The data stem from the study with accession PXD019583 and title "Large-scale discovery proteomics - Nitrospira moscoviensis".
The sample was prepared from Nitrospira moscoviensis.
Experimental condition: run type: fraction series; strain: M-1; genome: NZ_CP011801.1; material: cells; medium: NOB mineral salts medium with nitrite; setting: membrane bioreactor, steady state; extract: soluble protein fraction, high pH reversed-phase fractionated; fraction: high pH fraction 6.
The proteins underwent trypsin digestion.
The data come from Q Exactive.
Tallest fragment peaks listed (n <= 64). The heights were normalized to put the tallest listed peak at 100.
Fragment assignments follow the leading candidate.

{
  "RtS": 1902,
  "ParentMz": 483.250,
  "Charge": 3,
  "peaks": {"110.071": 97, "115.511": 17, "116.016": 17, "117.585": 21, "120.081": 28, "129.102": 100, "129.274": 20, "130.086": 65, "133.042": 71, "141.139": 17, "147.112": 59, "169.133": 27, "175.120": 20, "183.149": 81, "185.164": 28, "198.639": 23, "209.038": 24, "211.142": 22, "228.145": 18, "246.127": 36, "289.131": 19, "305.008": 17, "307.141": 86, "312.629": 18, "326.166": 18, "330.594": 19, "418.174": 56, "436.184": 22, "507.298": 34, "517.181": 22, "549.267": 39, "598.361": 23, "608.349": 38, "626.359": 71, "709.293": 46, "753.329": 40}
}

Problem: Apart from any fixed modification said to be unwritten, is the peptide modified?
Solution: Yes. Modification entry: carbamidomethylation on C8 and carbamidomethylation on C11.

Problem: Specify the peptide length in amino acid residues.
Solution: Number of residues: 12.

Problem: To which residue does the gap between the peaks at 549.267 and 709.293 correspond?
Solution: The spacing comes out at 160.026. That corresponds to cysteine (C) with carbamidomethylation, residue mass 160.031.

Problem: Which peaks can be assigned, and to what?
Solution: 147.112 y1; 307.141 y2; 436.184 y3; 549.267 y4; 709.293 y5; 228.145 b2; 626.359 b6; 129.102 y1-H2O; 130.086 y1-NH3; 289.131 y2-H2O; 418.174 y3-H2O; 507.298 b5-H2O; 608.349 b6-H2O; 598.361 a6; 133.042 imm(C(cam))

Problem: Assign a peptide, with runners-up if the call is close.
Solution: ARPVTTLC(+57.02)IEC(+57.02)K 0.99

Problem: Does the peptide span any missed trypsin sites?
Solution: No.

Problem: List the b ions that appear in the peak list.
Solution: b2 and b6.

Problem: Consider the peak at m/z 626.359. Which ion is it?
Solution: mz=626.359; ion=b6; description=the first 6 residues (ARPVTT), charge 1+

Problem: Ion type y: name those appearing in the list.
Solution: y1, y2, y3, y4 and y5.